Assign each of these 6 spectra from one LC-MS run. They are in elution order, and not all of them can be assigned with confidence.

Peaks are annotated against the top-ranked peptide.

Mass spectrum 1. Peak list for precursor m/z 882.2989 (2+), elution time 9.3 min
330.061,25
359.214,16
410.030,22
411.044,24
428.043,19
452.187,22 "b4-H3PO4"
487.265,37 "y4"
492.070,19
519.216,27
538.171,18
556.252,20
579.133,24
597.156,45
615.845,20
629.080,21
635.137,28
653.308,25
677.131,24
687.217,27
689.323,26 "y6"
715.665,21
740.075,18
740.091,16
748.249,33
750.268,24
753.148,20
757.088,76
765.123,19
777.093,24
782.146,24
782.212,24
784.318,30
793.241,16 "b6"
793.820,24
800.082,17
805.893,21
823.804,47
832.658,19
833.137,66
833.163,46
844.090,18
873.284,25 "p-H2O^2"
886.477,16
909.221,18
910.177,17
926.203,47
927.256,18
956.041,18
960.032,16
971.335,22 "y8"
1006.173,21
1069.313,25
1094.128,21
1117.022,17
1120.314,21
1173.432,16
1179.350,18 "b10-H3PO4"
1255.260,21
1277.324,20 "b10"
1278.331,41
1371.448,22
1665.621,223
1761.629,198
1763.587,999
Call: [Gln->pyro-Glu]-QRS[Phospho]DQDS[Phospho]DSDQPSR
ID confidence: leaning
Other possibilities: [Gln->pyro-Glu]-QRS[Phospho]DQDSDS[Phospho]DQPSR - doubtful
The doubt is over which residue is modified.
Protein's organism: Homo sapiens

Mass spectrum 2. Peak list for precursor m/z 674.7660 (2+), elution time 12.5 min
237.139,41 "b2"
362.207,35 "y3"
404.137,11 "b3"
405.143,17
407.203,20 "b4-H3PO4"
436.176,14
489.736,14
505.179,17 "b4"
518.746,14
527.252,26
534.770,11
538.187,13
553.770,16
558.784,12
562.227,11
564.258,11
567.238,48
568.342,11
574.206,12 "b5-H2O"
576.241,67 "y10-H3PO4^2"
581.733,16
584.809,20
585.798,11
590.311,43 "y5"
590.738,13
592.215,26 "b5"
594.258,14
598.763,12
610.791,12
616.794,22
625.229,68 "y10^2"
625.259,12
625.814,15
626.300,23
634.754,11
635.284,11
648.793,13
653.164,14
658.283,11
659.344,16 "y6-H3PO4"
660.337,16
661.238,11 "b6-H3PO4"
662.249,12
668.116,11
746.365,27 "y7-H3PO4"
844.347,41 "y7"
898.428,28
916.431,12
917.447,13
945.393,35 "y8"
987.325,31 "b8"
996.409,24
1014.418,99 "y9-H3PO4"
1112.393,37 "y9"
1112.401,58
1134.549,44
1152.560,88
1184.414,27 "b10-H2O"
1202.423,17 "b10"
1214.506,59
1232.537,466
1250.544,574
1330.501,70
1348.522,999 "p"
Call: VHS[Phospho]TSS[Phospho]LDSQK
ID confidence: fairly confident
Other possibilities: VHS[Phospho]TS[Phospho]SLDSQK - doubtful
The doubt is over which residue is modified.
Chemical formula: C48H83N15O26P2; Calculated mass: 1347.5109 Da; Precursor mass error: +4.9 ppm; Protein's organism: Homo sapiens; Residues whose order the peaks leave open: L7-D8, S9-Q10

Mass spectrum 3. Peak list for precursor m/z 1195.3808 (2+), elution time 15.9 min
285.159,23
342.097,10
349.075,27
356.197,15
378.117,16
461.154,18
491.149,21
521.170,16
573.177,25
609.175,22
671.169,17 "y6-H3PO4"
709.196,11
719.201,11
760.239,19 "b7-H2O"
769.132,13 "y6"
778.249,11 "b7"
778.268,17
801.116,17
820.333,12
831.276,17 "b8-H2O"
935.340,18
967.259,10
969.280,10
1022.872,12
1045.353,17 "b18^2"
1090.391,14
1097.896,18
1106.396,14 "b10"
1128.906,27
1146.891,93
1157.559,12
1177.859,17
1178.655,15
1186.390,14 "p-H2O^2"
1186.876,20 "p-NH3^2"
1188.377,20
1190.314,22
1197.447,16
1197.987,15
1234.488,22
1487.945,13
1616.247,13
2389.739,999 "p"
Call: EEGEDSMAQEEKEET[Phospho]GDDS[Phospho]D
ID confidence: tentative

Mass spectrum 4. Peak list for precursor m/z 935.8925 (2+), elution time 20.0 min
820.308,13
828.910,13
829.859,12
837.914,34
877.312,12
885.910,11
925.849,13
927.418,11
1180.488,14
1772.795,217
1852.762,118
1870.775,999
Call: not identified

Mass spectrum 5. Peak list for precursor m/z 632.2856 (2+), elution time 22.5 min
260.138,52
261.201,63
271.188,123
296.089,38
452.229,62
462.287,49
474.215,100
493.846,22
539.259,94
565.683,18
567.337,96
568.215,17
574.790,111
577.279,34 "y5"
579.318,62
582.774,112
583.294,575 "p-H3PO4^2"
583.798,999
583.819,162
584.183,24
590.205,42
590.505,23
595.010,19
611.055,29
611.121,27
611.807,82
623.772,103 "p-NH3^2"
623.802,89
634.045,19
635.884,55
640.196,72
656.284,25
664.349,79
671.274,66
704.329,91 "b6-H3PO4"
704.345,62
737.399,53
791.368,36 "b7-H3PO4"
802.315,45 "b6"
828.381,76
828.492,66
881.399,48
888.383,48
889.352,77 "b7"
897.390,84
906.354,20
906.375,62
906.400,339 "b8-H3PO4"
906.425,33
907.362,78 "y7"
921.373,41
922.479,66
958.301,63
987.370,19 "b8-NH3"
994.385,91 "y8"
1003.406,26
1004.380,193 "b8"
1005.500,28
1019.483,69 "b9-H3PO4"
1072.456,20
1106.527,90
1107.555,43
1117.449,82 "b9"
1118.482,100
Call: RLSYS[Phospho]DSDLK
ID confidence: leaning
Other possibilities: RLS[Phospho]YSDSDLK - doubtful
The doubt is over which residue is modified.
Protein's organism: Homo sapiens

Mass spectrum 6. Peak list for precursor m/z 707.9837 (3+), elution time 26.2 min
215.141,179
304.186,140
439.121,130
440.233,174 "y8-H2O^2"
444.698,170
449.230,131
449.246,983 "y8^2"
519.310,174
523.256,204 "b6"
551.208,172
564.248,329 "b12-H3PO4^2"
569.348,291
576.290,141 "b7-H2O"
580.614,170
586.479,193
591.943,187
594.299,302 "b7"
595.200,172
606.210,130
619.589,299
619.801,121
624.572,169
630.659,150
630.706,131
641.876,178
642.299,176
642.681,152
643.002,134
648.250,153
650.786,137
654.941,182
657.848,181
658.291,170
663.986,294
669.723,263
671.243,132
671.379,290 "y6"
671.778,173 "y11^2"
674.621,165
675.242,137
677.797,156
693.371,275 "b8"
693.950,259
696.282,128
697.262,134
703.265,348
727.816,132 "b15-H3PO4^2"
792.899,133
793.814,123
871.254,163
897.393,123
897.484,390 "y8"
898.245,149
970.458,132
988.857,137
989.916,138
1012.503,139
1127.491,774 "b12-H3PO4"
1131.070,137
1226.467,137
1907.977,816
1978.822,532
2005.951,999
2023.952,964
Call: ASAGHVAVSS[Phospho]PT[Phospho]PETGPLQR
ID confidence: tentative
Other possibilities: ASAGHVAVS[Phospho]S[Phospho]PTPETGPLQR - tentative
The doubt is over which residue is modified.
Protein's organism: Homo sapiens

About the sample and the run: The sample analysed here came from Homo sapiens. Sample conditions: strain: HEK293T; material: cell lysate; extract: TiO2 phosphopeptide enrichment. Protease for the digest: trypsin.